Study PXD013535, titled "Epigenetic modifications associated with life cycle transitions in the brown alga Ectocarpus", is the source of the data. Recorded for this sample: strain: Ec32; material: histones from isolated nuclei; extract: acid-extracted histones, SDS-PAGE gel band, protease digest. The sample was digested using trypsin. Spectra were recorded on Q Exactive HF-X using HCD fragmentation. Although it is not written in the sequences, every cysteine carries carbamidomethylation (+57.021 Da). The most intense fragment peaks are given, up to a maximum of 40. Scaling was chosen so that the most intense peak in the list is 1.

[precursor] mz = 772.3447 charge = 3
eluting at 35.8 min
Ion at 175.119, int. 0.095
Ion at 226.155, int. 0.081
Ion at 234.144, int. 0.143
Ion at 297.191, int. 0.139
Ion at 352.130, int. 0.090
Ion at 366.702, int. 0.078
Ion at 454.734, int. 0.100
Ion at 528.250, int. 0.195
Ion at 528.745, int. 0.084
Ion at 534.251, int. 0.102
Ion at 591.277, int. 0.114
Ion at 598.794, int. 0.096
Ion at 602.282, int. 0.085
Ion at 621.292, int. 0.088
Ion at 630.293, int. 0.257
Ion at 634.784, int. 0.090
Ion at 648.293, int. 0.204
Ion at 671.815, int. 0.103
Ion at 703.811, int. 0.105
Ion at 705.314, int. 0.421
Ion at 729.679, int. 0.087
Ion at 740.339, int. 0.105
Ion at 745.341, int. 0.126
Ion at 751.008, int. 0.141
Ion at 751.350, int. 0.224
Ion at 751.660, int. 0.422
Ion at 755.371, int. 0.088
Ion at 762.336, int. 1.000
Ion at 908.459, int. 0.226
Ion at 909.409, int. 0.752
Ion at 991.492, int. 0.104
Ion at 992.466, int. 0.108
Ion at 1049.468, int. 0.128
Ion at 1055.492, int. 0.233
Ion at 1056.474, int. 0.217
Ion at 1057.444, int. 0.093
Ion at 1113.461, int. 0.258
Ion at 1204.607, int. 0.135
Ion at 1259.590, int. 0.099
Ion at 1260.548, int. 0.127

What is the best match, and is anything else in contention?
KPAPAASGGGGGM(ox)FGM(ox)FGGGGGGGESK (0.99)

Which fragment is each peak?
226.16: b2+, 234.14: y2+, 297.19: b3+, 352.13: int(GM(ox)F), 454.73: b12++, 528.25: b13++, 534.25: y6+, 591.28: y7+, 621.29: b15-H2O++, 630.29: b15++, 648.29: y8+, 703.81: b16++, 705.31: y9+, 751.01: prec-CH4SO+++, 762.34: y10+, 908.46: b12+, 909.41: y11+, 991.49: b13-CH4SO+, 1049.47: y13-CH4SO+, 1055.49: b13+, 1113.46: y13+, 1259.59: b15+